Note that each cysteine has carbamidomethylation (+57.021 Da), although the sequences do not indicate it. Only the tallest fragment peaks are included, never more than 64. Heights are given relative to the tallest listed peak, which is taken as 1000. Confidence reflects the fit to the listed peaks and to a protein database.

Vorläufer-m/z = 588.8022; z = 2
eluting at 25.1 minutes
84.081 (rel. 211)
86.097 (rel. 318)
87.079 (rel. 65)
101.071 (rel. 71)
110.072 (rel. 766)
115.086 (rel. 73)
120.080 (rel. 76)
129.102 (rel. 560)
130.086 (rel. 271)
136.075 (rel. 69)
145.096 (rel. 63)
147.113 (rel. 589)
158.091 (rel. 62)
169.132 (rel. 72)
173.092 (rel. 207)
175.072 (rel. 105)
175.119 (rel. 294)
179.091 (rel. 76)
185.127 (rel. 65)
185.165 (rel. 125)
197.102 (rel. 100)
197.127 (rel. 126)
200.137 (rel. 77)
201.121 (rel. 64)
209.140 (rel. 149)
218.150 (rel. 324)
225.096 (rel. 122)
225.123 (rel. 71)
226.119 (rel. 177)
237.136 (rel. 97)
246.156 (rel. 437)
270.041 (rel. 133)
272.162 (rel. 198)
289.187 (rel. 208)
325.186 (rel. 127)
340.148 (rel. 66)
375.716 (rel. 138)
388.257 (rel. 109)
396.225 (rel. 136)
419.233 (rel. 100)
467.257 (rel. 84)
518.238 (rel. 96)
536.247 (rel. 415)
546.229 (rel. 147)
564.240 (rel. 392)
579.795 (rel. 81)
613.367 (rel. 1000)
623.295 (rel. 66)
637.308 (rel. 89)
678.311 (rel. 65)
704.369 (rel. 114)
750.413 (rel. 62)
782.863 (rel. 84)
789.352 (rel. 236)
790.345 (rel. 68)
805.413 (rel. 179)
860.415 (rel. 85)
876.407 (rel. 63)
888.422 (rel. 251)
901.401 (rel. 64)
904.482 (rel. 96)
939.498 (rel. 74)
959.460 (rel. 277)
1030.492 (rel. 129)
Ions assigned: 84.081: imm(K-17) | 86.097: imm(L/I) | 101.071: imm(Q) | 110.072: imm(H) | 129.102: y1-18 | 130.086: y1-17 | 147.113: y1 | 197.102: SH-28 internal | 197.127: a2 | 200.137: y2-18 | 201.121: y2-17 | 218.150: y2 | 225.096: SH internal | 225.123: b2 | 226.119: PQ internal | 272.162: y3-17 | 289.187: y3 | 325.186: PQV internal | 340.148: b3 | 375.716: y7^2 | 388.257: y4 | 396.225: PQVA internal | 419.233: y8^2 | 467.257: PQVAA internal | 536.247: a5 | 546.229: b5-18 | 564.240: b5 | 579.795: parent-18^2 | 613.367: y6 | 789.352: b7 | 888.422: b8 | 959.460: b9 | 1030.492: b10
Putative IDs:
- (-17.03)-QLDSHPQVAAK | 99%
Molecular formula: C51H81N15O17; Monoisotopic mass: 1175.5935 Da; Precursor mass error: -3.1 ppm; Matched intensity: 70%; Cleavages seen: 8 of 10; Source protein: DUF3618 domain-containing protein (FRAAL0499, Q0RTC7); Location: 116-126; Order not fixed by the main ion series: Q1-L2, P6-Q7

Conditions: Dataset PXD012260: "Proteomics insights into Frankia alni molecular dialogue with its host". The specimen is from Frankia alni ACN14a. Conditions of this sample: strain: ACN14a. The protease used was trypsin. Spectrometer: Q Exactive.